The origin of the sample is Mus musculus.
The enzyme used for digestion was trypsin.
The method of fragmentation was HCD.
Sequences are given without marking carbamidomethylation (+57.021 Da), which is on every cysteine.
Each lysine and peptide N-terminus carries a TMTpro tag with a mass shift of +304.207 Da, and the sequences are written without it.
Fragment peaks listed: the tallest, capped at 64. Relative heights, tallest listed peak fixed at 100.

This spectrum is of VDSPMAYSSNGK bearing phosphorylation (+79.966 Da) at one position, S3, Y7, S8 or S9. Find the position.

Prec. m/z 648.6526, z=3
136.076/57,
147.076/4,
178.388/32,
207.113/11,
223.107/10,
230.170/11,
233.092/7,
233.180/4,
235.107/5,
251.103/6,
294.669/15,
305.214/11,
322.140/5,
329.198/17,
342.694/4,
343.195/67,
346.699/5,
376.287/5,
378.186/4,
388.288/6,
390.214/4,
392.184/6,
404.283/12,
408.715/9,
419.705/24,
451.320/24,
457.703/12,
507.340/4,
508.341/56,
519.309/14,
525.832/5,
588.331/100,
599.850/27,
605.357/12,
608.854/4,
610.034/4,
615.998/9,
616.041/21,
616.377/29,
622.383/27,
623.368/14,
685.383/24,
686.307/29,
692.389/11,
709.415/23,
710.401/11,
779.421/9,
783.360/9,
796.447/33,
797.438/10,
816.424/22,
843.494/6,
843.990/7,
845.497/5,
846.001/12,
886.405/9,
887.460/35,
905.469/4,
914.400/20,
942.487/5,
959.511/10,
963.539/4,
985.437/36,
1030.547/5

The peptide is VDS[Phospho]PMAYSSNGK, with the modification on S3. b3 at 686.307, b5 at 914.400 and b6 at 985.437: consistent with S3, not with Y7. The evidence from b3 at 686.307, y5 at 796.447 and b6 at 985.437 fits S3 and not S8. Ion(s) b3 at 686.307, y5 at 796.447 and b6 at 985.437: match for S3, no match for S9.

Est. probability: 0.99
Ions assigned:
136.076,Imm-Y
207.113,AY-CO internal
223.107,YS-CO internal
233.092,YS-H2O internal
235.107,AY internal
251.103,YS internal
305.214,tag ion
322.140,AYS internal
346.699,y4-NH3++
376.287,a1
390.214,y5-NH3++
404.283,b1
451.320,y1
508.341,y2
519.309,b2
588.331,b3-H3PO4
605.357,y3-NH3
615.998,precursor-H3PO4+++
622.383,y3
685.383,b4-H3PO4
686.307,b3
692.389,y4-NH3
709.415,y4
779.421,y5-NH3
783.360,b4
796.447,y5
797.438,y5 isotope
816.424,b5-H3PO4
886.405,a5
887.460,b6-H3PO4
914.400,b5
942.487,y6-NH3
959.511,y6
985.437,b6
1030.547,y7